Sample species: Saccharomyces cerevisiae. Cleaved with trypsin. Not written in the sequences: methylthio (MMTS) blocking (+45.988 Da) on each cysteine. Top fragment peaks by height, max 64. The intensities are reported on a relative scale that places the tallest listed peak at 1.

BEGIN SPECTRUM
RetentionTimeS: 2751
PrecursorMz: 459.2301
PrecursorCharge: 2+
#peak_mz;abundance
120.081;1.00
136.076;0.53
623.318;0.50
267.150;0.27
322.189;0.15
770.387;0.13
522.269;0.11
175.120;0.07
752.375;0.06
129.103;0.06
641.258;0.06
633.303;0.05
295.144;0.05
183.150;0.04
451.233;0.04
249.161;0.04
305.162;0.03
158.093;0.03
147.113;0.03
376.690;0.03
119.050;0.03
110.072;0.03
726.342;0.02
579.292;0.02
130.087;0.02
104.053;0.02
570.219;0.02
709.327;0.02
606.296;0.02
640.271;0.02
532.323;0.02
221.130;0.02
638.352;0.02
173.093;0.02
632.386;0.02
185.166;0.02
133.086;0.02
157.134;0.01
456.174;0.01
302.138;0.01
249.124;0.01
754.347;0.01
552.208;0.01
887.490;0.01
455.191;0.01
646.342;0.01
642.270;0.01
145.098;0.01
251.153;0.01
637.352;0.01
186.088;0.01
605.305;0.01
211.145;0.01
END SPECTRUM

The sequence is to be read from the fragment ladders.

Since the precursor at m/z 459.2301 has charge 2+, its neutral mass is 916.446 Da.

Reading from the C-terminal end, the y series starts at water plus a proton (19.018):
y1 175.120: +156.102 = R
y2 322.189: +147.069 = F
y3 451.233: +129.044 = E
y4 522.269: +71.036 = A
y5 623.318: +101.049 = T
y6 770.387: +147.069 = F
Delta mass, final y ion to intact peptide (MH+): 147.07 = F

Peptide: FFTAEFR | calculated mass: 916.444 Da.

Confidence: 99%
Marked peaks: 175.120 (y1 +R); 322.189 (y2 +F); 451.233 (y3 +E); 522.269 (y4 +A); 623.318 (y5 +T); 770.387 (y6 +F); 295.144 (b2 +FF); 158.093 (y1-NH3); 305.162 (y2-NH3); 605.305 (y5-H2O); 606.296 (y5-NH3); 752.375 (y6-H2O); 376.690 (y6-H2O²⁺); 267.150 (a2); 145.098 (TA-CO internal); 173.093 (TA internal); 221.130 (FT-CO internal); 249.124 (FT internal); 302.138 (TAE internal); 120.081 (immonium F)